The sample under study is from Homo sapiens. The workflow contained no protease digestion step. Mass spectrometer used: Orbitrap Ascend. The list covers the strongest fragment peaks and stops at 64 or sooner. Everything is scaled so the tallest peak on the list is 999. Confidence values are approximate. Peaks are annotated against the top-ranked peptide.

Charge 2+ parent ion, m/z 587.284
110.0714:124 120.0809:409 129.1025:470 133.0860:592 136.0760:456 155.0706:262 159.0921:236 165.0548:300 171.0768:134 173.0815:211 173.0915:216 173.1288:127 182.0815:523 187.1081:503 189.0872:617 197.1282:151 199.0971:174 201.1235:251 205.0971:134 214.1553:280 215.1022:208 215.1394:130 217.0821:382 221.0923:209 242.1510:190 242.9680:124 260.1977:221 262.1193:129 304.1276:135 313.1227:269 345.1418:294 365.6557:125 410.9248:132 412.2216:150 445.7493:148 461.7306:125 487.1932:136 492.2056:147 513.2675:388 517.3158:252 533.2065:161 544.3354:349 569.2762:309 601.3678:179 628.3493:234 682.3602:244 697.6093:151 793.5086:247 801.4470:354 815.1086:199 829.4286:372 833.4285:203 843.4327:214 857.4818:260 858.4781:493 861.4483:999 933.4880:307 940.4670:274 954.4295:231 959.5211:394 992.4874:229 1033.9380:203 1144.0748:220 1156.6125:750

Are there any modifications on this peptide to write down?
No, there is none to report.

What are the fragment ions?
imm F = 120.0809 | imm Y = 136.0760 | y1 = 182.0815 | a2 = 189.0872 | b2 = 217.0821 | y2 = 313.1227 | b3 = 345.1418 | b4 = 492.2056 | int QFLK = 517.3158 | y4 = 569.2762 | y5 = 682.3602 | y6 = 829.4286 | b7-H2O = 843.4327 | b7 = 861.4483 | y7-NH3 = 940.4670 | b8 = 992.4874

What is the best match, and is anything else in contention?
SEQFLKQMY (0.99)

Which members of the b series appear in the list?
b2, b3, b4, b7 and b8.